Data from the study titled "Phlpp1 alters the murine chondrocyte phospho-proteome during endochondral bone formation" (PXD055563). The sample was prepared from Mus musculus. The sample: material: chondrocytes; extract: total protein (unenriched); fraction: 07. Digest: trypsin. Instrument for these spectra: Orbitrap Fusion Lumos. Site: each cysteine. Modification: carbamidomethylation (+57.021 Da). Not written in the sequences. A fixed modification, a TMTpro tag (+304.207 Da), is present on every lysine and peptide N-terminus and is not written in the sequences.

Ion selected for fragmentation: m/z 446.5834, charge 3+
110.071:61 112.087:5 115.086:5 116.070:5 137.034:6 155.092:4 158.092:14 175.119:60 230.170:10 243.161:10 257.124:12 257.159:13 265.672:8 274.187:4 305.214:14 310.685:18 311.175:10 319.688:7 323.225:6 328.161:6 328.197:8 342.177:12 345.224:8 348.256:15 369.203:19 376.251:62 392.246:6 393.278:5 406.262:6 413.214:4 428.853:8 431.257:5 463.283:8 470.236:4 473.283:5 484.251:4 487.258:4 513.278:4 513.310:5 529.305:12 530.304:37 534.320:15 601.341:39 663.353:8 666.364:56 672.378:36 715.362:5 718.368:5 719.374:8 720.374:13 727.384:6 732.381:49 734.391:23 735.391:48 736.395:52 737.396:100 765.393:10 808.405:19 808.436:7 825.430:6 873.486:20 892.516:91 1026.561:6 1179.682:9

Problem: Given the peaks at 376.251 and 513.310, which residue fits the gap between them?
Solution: The gap is 137.059, which matches histidine (H), residue mass 137.059.

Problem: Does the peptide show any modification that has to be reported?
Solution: Yes, the peptide is modified: oxidation on H3.

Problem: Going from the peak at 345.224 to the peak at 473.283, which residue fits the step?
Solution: gap=128.059; residue=glutamine (Q); residue mass=128.059

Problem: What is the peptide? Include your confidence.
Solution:
- AHH[+15.9949]AAGQAVR (probable, 90%)

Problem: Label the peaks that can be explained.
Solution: 110.071 imm. H, 112.087 imm. R-NH3, 158.092 y1-NH3, 175.119 y1, 257.124 AGQ internal, 257.159 b2++, 274.187 y2, 305.214 cleaved tag, 328.161 AAGQ internal, 328.197 y3-NH3, 345.224 y3, 348.256 a1, 369.203 b4++, 376.251 b1, 473.283 y4, 513.278 y5-NH3, 513.310 b2, 530.304 y5, 601.341 y6, 666.364 b3, 672.378 y7, 737.396 b4, 808.405 y8-NH3, 808.436 b5, 825.430 y8

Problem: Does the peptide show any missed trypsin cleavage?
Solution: Missed sites: 0.

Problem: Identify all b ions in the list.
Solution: b1, b2, b3, b4 and b5.